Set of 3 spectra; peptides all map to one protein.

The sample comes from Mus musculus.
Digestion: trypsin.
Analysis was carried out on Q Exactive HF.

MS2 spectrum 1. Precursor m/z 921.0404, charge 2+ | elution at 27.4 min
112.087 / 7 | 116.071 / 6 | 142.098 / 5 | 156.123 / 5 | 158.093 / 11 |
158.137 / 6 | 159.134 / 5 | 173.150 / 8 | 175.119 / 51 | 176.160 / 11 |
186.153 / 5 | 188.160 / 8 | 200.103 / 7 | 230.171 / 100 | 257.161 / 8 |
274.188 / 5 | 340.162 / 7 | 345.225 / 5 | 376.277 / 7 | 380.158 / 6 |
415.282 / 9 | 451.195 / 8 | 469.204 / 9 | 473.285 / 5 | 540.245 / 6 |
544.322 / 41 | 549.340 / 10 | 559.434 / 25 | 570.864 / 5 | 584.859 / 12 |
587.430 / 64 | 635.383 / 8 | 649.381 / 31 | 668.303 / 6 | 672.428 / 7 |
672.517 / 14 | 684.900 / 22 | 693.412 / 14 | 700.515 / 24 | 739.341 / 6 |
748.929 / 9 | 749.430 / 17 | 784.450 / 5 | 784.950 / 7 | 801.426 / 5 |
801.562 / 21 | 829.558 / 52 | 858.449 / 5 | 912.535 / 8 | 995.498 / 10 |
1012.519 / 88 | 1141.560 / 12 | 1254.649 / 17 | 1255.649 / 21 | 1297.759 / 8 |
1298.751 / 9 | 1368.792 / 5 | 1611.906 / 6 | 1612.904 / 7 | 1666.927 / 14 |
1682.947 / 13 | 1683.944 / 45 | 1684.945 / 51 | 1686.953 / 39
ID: [+229.1629]-K[+229.1629]LEPGGGAEAQAVR
Certainty: 99%
Peak identities:
imm(R-NH3)	112.087
y1-NH3	158.093
y1	175.119
AQ internal	200.103
cleaved tag	230.171
y2-NH3	257.161
y2	274.188
PGGGA internal	340.162
y3	345.225
PGGGAE internal	469.204
y4	473.285
y5	544.322
b7++	549.340
a1	559.434
b8++	584.859
b1	587.430
b9++	649.381
a2	672.517
b10++	684.900
b2	700.515
b11++	748.929
b12++	784.450
b12++ iso1	784.950
y8	801.426
a3	801.562
b3	829.558
y9	858.449
y11-NH3	995.498
y11	1012.519
y12	1141.560
y13	1254.649
y13 iso1	1255.649
b9	1297.759
b9 iso1	1298.751
b10	1368.792

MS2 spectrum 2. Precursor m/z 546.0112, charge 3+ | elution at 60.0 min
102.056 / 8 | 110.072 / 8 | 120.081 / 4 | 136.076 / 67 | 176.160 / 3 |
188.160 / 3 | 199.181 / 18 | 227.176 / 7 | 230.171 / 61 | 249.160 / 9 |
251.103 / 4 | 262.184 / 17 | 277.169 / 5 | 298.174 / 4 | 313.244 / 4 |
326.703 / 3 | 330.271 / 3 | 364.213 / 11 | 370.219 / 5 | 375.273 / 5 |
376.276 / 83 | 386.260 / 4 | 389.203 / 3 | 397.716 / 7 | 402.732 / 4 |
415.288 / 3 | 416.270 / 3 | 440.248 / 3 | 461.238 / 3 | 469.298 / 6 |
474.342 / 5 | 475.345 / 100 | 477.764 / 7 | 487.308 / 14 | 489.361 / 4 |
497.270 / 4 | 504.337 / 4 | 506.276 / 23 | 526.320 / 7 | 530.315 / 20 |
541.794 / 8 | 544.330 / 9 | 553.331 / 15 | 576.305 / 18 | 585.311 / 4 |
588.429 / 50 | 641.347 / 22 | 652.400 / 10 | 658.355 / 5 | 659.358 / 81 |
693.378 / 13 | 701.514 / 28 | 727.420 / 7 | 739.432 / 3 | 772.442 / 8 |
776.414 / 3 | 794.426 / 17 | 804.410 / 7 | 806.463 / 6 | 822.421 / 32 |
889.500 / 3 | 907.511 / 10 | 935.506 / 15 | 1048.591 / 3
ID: EK[+229.1629]GDYILIVK[+229.1629]
Certainty: 99%
Peak identities:
a1	102.056
imm(Y)	136.076
IL-CO internal	199.181
IL internal	227.176
cleaved tag	230.171
y1	376.276
K[+229.1629]G internal	415.288
b2-H2O	469.298
y2	475.345
b2	487.308
b3-H2O	526.320
K[+229.1629]GD internal	530.315
b3	544.330
y3	588.429
b4-H2O	641.347
b4	659.358
K[+229.1629]GDY internal	693.378
y4	701.514
a5	794.426
b5-H2O	804.410
b5	822.421
a6	907.511
b6	935.506
b7	1048.591

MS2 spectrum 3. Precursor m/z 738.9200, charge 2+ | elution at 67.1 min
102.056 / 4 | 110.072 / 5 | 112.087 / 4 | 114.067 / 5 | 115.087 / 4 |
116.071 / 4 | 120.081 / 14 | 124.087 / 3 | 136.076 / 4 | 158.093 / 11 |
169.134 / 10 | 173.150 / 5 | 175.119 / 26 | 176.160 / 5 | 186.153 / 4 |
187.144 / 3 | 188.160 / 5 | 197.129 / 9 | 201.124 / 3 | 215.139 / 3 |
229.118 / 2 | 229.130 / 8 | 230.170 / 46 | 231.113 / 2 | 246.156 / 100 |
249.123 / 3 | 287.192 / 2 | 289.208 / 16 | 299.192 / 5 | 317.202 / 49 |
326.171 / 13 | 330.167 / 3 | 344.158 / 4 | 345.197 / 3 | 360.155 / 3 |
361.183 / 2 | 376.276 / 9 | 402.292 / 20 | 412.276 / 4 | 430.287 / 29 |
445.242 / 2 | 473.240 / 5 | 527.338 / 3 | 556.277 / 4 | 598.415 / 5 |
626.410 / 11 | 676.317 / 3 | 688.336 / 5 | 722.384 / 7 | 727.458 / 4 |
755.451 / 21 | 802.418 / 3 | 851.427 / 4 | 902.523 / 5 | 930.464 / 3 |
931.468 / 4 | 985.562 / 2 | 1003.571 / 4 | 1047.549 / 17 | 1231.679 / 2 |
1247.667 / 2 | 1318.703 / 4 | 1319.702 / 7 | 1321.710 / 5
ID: [+229.1629]-SLPVEFTIDAR
Certainty: 99%
Peak identities:
imm(E)	102.056
imm(R-NH3)	112.087
imm(F)	120.081
y1-NH3	158.093
PV-CO internal	169.134
y1	175.119
TI-CO internal	187.144
PV internal	197.129
VE-CO internal	201.124
TI internal	215.139
VE internal	229.118
y2-NH3	229.130
cleaved tag	230.170
FT-H2O internal	231.113
y2	246.156
FT internal	249.123
a1	289.208
b1	317.202
PVE internal	326.171
TID internal	330.167
y3-NH3	344.158
y3	361.183
a2	402.292
b2-H2O	412.276
b2	430.287
PVEF internal	473.240
b3	527.338
a4	598.415
b4	626.410
y6	722.384
a5	727.458
b5	755.451
y7	851.427
b6	902.523
b7-H2O	985.562
b7	1003.571
y9	1047.549
b9	1231.679

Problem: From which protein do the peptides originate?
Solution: Filamin-C (Flnc, Q8VHX6).